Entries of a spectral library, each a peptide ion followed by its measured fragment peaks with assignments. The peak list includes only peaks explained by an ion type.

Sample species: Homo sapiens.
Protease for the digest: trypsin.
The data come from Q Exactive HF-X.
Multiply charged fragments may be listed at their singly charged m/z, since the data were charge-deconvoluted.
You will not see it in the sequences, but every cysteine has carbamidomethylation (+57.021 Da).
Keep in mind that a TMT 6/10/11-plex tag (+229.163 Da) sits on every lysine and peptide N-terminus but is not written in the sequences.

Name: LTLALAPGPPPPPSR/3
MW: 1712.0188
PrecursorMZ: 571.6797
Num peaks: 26
175.119 12 y1
228.633 5 y4++
230.171 82 intact tag
252.135 9 internal PGP
315.260 6 a1
343.255 17 b1
349.188 7 internal PGPP
359.204 4 y3
374.212 11 y7++
439.231 6 y4-NH3
456.257 20 y4
529.393 6 a3
536.283 7 y5-NH3
539.377 4 b3-H2O
553.311 70 y5
557.388 36 b3
600.431 6 a4
628.425 100 b4
633.332 10 y6-NH3
650.365 90 y6
713.514 3 a5
741.509 41 b5
747.418 16 y7
804.439 8 y8
812.547 19 b6
901.492 8 y9
Probability: 99%

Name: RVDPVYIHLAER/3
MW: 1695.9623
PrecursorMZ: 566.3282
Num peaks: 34
110.072 16 immonium H
112.087 2 immonium R-NH3
136.076 8 immonium Y
158.093 2 y1-NH3
169.134 2 internal PV-CO
175.119 13 y1
193.640 6 b1++
197.129 2 internal PV
223.156 4 internal IH-CO
230.171 19 intact tag
243.175 1 b2++
251.151 7 internal IH
360.193 4 internal PVY
364.236 1 internal IHL
375.200 4 y3
386.275 1 b1
398.748 1 b5++
414.215 2 internal YIH
451.232 1 internal HLAE
468.315 1 b2-NH3
480.281 2 b6++
488.284 7 y4
583.342 5 b3-NH3
600.369 100 b3
608.318 1 y5-NH3
610.337 2 internal PVYIH
625.344 14 y5
697.421 3 b4
738.429 3 y6
768.495 7 a5
796.492 2 b5
901.492 1 y7
1072.639 4 b7
1209.706 1 b8
Probability: 99%

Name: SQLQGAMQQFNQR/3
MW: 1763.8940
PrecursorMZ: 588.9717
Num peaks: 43
101.071 30 immonium Q
104.053 36 immonium M
112.087 5 immonium R-NH3
120.081 33 immonium F
158.093 7 y1-NH3
175.120 33 y1
186.088 4 internal QG
230.171 56 intact tag
242.151 3 internal QL
243.110 4 internal NQ
257.125 8 internal QQ
260.107 13 internal MQ
262.120 4 internal FN
286.152 9 y2-NH3
303.179 10 y2
317.203 16 b1
388.166 4 internal MQQ
400.195 9 y3-NH3
417.222 18 y3
417.267 11 a2
427.252 6 b2-H2O
445.262 100 b2
530.352 17 a3
547.264 4 y4-NH3
558.347 52 b3
564.291 31 y4
658.410 6 a4
675.323 8 y5-NH3
686.406 29 b4
692.349 24 y5
715.432 3 a5
726.401 4 b5-NH3
743.427 75 b5
786.470 15 a6
797.438 6 b6-NH3
803.382 16 y6-NH3
814.465 32 b6
820.409 26 y6
945.507 5 b7
951.450 15 y7
1022.486 3 y8
1062.481 3 y9-NH3
1079.509 13 y9
Probability: 99%

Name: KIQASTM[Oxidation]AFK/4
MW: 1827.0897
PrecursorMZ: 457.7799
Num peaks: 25
101.071 3 immonium Q
104.053 7 immonium M
120.081 38 immonium F
230.171 95 intact tag
376.277 100 y1
523.346 31 y2
559.435 3 a1
587.430 7 b1
594.383 21 y3
672.519 7 a2
677.420 2 y4-CH4SO
700.514 22 b2
800.579 7 a3
828.573 52 b3
871.616 14 a4
899.610 31 b4
958.649 13 a5
968.633 19 b5-H2O
986.643 34 b5
1059.697 18 a6
1069.680 56 b6-H2O
1087.691 28 b6
1170.730 6 b7-CH4SO
1216.717 5 b7-H2O
1234.727 5 b7
Probability: 99%